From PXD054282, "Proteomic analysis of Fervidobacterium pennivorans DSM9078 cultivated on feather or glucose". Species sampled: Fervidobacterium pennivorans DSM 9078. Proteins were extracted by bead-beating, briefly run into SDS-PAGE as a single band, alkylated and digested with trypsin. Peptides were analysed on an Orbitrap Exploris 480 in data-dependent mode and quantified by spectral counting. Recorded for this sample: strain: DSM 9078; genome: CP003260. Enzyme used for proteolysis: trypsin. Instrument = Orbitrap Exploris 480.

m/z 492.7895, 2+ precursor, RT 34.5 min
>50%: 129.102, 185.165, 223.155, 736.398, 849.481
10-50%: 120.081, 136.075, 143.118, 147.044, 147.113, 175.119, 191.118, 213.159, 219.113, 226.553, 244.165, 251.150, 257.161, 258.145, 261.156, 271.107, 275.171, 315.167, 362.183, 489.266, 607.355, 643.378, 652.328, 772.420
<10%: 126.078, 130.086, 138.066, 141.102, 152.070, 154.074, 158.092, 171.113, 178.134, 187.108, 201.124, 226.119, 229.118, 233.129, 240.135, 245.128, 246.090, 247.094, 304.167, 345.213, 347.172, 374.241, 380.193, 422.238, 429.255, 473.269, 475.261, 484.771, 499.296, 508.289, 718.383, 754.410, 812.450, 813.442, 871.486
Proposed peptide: LVEGIQTPK (confidence 99%)
Mods: none | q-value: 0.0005 | Protein match: RNA 2',3'-cyclic phosphodiesterase (Ferpe_1650, H9UDW5) | Species: Fervidobacterium pennivorans | Observed mass: 983.564 Da
Matched peaks: 185.17 -> a2, 129.10 -> y1-H2O, 772.42 -> y7, 147.11 -> y1, 244.17 -> y2, 643.38 -> y6, 213.16 -> b2, 345.21 -> y3, 871.49 -> y8, 754.41 -> y7-H2O, 130.09 -> y1-NH3, 473.27 -> y4
Probable co-eluting peptide: HLEVFVSR (2+), giving 175.12 -> y1, 251.15 -> b2, 380.19 -> b3, 508.29 -> y4, 607.36 -> y5, 736.40 -> y6, 849.48 -> y7